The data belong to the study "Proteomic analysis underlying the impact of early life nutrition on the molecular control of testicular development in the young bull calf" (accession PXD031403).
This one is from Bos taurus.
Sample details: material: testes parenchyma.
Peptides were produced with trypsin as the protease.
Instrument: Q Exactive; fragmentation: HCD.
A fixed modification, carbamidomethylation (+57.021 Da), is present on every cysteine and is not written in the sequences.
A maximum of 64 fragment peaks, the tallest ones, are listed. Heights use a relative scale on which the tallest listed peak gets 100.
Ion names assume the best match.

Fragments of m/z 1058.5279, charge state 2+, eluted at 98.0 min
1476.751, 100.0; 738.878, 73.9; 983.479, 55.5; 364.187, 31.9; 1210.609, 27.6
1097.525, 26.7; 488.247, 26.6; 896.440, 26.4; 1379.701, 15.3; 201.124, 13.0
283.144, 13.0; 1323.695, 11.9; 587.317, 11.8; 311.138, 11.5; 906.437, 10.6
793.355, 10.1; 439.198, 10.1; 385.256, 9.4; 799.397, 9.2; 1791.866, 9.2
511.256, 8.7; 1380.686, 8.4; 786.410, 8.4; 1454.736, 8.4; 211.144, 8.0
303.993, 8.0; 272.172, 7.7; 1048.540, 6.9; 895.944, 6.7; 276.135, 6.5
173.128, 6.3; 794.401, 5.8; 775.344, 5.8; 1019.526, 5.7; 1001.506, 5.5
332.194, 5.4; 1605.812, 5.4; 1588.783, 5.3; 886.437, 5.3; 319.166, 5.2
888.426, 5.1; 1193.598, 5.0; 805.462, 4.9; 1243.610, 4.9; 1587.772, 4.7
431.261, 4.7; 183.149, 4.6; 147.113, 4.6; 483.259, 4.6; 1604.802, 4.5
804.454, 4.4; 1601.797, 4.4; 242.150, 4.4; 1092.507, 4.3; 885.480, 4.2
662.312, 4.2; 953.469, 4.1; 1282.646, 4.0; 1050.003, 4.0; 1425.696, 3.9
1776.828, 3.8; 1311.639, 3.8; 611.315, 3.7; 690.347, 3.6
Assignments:
* 488.247 = y4
* 587.317 = y5
* 799.397 = y7
* 886.437 = y8
* 983.479 = y9
* 1097.525 = y10
* 1210.609 = y11
* 1323.695 = y12
* 1454.736 = y13
* 1601.797 = y14
* 242.150 = b3
* 662.312 = b7
* 793.355 = b8
* 906.437 = b9
* 1019.526 = b10
* 775.344 = b8-H2O
* 888.426 = b9-H2O
* 1001.506 = b10-H2O
* 1050.003 = prec-NH3^2
Shortlist:
#1 AGLSDAFMILNPSPDVPESR, 0.99
Calculated mass: 2115.0307 Da | Precursor mass error: +5.0 ppm | Share of listed intensity explained: 33% | Source protein: Plexin domain containing 1 (PLXDC1, A0AAF6DMC5) | Organism: Bos taurus | Precursor neutral mass: 2115.041 Da